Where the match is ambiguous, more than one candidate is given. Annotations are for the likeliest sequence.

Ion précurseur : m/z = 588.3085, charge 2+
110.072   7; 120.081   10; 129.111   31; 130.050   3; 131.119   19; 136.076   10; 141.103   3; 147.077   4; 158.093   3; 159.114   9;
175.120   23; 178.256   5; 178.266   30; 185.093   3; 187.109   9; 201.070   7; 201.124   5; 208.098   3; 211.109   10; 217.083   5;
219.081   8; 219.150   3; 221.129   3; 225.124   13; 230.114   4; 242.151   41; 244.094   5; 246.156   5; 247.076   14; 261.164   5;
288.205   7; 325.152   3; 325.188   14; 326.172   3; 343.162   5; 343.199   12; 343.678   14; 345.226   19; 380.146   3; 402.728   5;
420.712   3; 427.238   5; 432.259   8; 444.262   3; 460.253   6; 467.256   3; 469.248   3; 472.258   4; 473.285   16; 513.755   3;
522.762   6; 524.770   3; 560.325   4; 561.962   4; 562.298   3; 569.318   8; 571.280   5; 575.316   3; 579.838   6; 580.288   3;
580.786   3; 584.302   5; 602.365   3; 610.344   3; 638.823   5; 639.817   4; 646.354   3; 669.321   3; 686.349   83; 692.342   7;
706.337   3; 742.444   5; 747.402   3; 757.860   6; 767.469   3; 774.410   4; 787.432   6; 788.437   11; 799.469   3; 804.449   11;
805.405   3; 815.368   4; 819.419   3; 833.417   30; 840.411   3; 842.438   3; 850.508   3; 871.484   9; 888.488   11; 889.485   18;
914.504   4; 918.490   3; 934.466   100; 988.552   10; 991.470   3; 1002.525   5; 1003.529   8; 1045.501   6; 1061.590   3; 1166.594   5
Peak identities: y1 (175.120), y3 (345.226), y4 (460.253), y6 (686.349), y6++ (343.678), y7 (833.417), y8 (934.466), b2 (242.151), b3 (343.199), y1-NH3 (158.093), y5-H2O (571.280), y6-NH3 (669.321), y9-NH3 (1045.501), y9-H2O++ (522.762), b2-NH3 (225.124), b3-H2O (325.188), b3-NH3 (326.172), b4-H2O (472.258), int QT (230.114), immonium F (120.081)
Candidate: LQTFPEDLGR - 99%
Calculated monoisotopic mass: 1174.5982 Da
Precursor error: +3.6 ppm
Backbone bonds with an ion: 6 of 9
Measured neutral mass: 1174.602 Da

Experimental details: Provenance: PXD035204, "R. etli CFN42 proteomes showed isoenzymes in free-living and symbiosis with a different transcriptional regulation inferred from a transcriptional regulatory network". The sample material stems from Rhizobium etli CFN 42. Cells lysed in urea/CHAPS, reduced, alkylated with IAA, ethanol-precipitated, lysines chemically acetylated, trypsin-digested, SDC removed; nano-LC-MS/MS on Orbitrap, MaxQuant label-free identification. Conditions of this sample: strain: CFN42; material: bacteroids from root nodules; setting: symbiosis with Phaseolus vulgaris; time: 18 days post-inoculation. The proteins underwent trypsin digestion. Measured on LTQ (HCD).